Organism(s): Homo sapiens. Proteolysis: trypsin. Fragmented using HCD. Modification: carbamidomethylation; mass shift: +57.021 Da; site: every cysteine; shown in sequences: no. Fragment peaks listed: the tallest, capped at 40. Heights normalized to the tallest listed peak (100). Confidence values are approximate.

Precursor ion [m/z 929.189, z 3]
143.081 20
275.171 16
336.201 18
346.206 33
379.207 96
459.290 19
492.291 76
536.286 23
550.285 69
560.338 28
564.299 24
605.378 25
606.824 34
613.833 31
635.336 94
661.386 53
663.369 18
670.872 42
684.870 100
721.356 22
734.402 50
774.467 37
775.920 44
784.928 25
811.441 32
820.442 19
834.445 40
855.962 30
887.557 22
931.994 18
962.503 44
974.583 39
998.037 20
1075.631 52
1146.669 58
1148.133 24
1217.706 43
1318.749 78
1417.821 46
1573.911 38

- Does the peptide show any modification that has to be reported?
  Modified: yes (carbamylation on the N-terminus).

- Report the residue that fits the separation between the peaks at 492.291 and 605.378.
  That is a gap of 113.087, so it matches leucine or isoleucine (L/I) (residue mass 113.084).

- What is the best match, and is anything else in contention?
  (+43.01)-VVHLLNDQHLGVVTAATSLITTLAQK [very strong, 99%]

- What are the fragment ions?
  {"684.870": "b12²⁺", "379.207": "b3", "635.336": "b11²⁺", "1318.749": "y13", "492.291": "b4", "550.285": "b9²⁺", "1146.669": "y11", "661.386": "y6", "1075.631": "y10", "734.402": "b13²⁺", "1417.821": "y14", "775.920": "b14-H2O²⁺", "962.503": "b8", "1217.706": "y12", "834.445": "b7", "974.583": "y9", "1573.911": "y16", "774.467": "y7", "606.824": "b10²⁺", "346.206": "y3", "811.441": "b15-H2O²⁺", "855.962": "b16²⁺", "560.338": "y5", "605.378": "b5", "784.928": "b14²⁺", "887.557": "y8", "998.037": "b19-NH3²⁺", "143.081": "b1", "820.442": "b15²⁺", "459.290": "y4", "275.171": "y2"}

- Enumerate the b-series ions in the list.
  b1, b3, b4, b5, b7, b8, b9, b10, b11, b12, b13, b14, b15 and b16.

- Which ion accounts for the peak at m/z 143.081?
  The annotation at m/z 143.081 is b1, which stands for the first residue (V), charge 1+.

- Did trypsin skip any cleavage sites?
  The peptide contains none.